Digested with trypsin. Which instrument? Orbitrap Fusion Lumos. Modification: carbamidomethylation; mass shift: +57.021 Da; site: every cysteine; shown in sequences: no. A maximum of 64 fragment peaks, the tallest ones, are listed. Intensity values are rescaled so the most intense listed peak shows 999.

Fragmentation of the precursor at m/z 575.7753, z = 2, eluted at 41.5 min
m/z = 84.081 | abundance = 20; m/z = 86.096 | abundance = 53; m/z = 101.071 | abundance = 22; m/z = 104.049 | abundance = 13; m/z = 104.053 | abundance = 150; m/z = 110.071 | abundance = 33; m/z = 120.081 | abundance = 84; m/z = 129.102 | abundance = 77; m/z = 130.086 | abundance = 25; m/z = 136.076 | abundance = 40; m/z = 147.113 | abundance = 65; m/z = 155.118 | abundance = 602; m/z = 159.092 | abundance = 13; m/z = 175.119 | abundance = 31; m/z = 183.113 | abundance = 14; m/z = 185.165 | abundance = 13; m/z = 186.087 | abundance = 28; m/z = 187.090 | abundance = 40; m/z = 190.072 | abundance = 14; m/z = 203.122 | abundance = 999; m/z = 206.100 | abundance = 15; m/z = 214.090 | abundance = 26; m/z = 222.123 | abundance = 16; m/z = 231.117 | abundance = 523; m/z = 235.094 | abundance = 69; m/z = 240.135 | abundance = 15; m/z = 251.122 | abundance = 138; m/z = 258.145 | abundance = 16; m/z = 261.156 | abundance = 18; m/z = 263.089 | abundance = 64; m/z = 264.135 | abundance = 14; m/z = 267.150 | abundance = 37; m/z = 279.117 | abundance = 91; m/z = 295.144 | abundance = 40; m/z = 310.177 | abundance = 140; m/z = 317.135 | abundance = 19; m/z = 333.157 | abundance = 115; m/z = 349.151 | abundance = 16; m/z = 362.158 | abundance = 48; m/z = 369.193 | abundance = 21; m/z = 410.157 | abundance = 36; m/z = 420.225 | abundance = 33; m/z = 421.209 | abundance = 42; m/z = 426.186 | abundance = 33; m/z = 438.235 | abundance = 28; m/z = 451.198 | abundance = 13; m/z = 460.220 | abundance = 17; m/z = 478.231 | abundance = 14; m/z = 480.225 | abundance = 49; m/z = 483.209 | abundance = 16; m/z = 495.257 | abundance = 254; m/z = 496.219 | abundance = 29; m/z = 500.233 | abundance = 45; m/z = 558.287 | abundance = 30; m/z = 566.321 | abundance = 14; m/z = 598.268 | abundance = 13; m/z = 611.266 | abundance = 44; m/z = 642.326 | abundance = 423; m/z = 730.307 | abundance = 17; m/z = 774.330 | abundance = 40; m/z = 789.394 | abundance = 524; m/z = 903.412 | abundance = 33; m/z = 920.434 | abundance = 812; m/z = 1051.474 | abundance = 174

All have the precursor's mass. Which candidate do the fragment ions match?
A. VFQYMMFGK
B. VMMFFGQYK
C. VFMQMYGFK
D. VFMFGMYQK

It's B: VMMFFGQYK.

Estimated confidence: 0.99
Peak annotations: 147.113 [y_1], 310.177 [y_2], 438.235 [y_3], 495.257 [y_4], 642.326 [y_5], 789.394 [y_6], 920.434 [y_7], 1051.474 [y_8], 231.117 [b_2], 362.158 [b_3], 129.102 [y_1-H2O], 130.086 [y_1-NH3], 420.225 [y_3-H2O], 421.209 [y_3-NH3], 478.231 [y_4-NH3], 903.412 [y_7-NH3], 203.122 [a_2], 186.087 [int(GQ)], 235.094 [int(MM-CO)], 251.122 [int(MF-CO)], 263.089 [int(MM)], 267.150 [int(FF-CO)], 279.117 [int(MF)], 295.144 [int(FF)], 333.157 [int(FGQ)], 349.151 [int(GQY)], 410.157 [int(MMF)], 426.186 [int(MFF)], 480.225 [int(FFGQ)], 483.209 [int(MFFG)], 496.219 [int(FGQY)], 84.081 [K-NH3 immonium], 101.071 [Q immonium], 104.053 [M immonium], 120.081 [F immonium], 136.076 [Y immonium]